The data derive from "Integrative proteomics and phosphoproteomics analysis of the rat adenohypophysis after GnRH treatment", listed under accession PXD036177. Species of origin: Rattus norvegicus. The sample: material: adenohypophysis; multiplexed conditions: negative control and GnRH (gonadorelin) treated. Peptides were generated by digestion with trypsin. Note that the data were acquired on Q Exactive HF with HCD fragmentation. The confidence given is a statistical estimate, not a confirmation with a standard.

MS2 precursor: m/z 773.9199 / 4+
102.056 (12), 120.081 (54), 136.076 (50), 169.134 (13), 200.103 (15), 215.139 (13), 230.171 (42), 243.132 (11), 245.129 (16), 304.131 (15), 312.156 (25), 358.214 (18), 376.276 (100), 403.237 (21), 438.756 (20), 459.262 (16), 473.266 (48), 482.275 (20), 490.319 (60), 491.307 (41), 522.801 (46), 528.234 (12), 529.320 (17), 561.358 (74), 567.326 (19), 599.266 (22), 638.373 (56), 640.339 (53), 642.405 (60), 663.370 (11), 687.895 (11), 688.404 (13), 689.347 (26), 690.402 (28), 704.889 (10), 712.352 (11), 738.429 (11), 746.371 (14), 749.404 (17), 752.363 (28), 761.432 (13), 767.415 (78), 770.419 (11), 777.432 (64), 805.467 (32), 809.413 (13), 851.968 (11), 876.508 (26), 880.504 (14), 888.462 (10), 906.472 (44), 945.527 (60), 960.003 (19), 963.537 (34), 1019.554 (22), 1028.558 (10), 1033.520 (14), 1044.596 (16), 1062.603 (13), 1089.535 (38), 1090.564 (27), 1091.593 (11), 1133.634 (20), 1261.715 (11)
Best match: (+229.16)-AVEIYASVAQLTPVDSEALESEANK(+229.16)
Conf.: 0.99
Formula: C130[13C]8H224N30[15N]2O47 | Theoretical neutral mass: 3091.6331 Da | Explained intensity: 53% | Cleavages seen: 16 of 24 | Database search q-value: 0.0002 | Neutral mass: 3091.650 Da
Annotation:
m/z 102.06: immonium E
m/z 136.08: immonium Y
m/z 200.10: internal AQ
m/z 215.14: internal LT
m/z 230.17: tag ion
m/z 243.13: internal EI
m/z 312.16: internal PVD
m/z 376.28: y1
m/z 490.32: y2
m/z 528.23: internal PVDSE
m/z 529.32: b3
m/z 561.36: y3
m/z 599.27: internal PVDSEA
m/z 642.41: b4
m/z 690.40: y4
m/z 752.36: y12-NH3^2
m/z 777.43: y5
m/z 805.47: b5
m/z 809.41: y13^2
m/z 876.51: b6
m/z 888.46: y6-H2O
m/z 906.47: y6
m/z 945.53: b7-H2O
m/z 963.54: b7
m/z 1019.55: y7
m/z 1044.60: b8-H2O
m/z 1062.60: b8
m/z 1133.63: b9
m/z 1261.72: b10